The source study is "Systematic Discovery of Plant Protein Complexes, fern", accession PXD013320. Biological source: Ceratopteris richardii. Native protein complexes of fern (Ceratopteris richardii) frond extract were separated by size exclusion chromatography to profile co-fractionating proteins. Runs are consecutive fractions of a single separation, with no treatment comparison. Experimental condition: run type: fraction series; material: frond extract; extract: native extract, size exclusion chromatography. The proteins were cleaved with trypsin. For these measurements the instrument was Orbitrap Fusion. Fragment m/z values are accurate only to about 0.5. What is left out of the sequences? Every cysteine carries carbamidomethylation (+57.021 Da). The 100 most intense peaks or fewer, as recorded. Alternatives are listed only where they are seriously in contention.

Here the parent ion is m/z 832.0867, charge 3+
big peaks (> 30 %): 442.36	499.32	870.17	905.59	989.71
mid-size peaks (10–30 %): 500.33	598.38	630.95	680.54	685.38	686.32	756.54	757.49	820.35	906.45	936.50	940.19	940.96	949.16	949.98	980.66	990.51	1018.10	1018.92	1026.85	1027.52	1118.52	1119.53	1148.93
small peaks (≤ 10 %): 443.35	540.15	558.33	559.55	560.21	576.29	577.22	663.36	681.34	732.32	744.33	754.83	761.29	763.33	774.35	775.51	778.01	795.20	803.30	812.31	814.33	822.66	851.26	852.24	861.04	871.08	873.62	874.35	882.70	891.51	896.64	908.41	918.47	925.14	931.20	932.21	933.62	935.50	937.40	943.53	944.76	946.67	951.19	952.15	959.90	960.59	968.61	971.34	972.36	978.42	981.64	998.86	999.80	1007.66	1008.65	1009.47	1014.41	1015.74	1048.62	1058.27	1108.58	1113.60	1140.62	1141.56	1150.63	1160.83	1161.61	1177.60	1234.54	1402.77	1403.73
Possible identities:
#1 TIM(ox)TLSSWATSSVEEVASVGPGIR	99%
Elemental formula: C107H176N28O38S
Monoisotopic mass: 2493.2421 Da
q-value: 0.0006
Residues whose order the peaks leave open: T1-I2, M3-L5, S7-W8, A9-T10, S11-V13, P21-R24
Marked peaks:
442.36,y4
443.35,y4 13C
499.32,y5
500.33,y5 13C
558.33,b5-H2O
576.29,b5
598.38,y6
663.36,b6
685.38,y7
686.32,y7 13C
756.54,y8
757.49,y8 13C
820.35,b15^2
861.04,b16-H2O^2
870.17,b16^2
896.64,b17-H2O^2
905.59,b17^2
918.47,b8-H2O
936.50,b8
937.40,b8 13C
940.19,b18-H2O^2
949.16,b18^2
989.71,b19-H2O^2
1018.10,b20-H2O^2
1058.27,y21-H2O^2
1108.58,b10
1113.60,y11
1140.62,y22^2
1177.60,b11-H2O